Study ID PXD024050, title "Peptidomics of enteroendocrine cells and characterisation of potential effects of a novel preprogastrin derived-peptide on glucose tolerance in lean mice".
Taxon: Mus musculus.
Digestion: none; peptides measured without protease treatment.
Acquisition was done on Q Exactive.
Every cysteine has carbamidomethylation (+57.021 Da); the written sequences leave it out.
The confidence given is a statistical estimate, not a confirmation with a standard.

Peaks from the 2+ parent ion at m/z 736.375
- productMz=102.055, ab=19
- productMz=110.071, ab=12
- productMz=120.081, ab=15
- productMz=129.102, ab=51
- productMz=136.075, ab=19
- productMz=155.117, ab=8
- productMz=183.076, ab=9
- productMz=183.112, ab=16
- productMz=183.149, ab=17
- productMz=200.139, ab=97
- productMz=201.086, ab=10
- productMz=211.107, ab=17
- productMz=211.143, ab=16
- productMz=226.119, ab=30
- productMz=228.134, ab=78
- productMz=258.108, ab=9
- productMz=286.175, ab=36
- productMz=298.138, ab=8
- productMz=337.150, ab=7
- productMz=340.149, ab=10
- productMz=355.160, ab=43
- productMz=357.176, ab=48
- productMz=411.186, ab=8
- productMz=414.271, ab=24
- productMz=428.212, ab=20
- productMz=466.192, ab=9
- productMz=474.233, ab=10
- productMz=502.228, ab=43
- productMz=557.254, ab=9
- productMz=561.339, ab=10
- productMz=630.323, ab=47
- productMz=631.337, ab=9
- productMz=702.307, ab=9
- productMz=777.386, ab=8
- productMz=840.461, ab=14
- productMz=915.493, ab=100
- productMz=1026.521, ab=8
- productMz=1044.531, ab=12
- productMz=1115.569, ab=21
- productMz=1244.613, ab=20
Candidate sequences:
* NLEAEPQEFKPIG [very strong]
Calculated monoisotopic mass: 1470.7355 Da | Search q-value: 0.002 | Protein: PDZ and LIM domain protein 3 (Pdlim3, O70209) | Species: Mus musculus | Order not shown by the fragments: N1-L2, P6-E8, P11-G13
Identified fragments:
imm(E) 102.055
imm(F) 120.081
int. EA-H2O 183.076
int. PI-CO 183.149
a2 200.139
int. EA 201.086
b2-NH3 211.107
int. PI 211.143
int. PQ 226.119
b2 228.134
int. QE 258.108
y3 286.175
int. AEP 298.138
int. EPQ-H2O 337.150
b3-NH3 340.149
int. EPQ 355.160
b3 357.176
b4-NH3 411.186
y4 414.271
b4 428.212
int. PQEF 502.228
b5 557.254
y5 561.339
int. PQEFK 630.323
y8 915.493
y9-H2O 1026.521
y9 1044.531
y10 1115.569
y11 1244.613